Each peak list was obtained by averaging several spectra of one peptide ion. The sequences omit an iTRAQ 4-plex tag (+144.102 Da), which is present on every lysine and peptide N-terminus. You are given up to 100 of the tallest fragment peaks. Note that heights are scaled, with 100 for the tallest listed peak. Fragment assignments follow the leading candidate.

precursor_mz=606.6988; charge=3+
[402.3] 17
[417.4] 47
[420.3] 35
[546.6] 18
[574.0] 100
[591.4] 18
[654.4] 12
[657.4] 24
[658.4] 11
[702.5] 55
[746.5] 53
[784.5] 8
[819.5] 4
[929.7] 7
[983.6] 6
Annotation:
* 574.0 = y7++
* 417.4 = b1+
* 420.3 = y2+
* 402.3 = y2-H2O+
* 654.4 = b4-H2O+
* 784.5 = b5-NH3+
Candidate sequences:
1) KPASEKPVEEK, probability 90%
Modifications: only the fixed ones
Protein's organism: Arabidopsis thaliana

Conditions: Derived from Arabidopsis thaliana. Fragmentation mode: CID. Fragment m/z values are accurate only to about 0.5.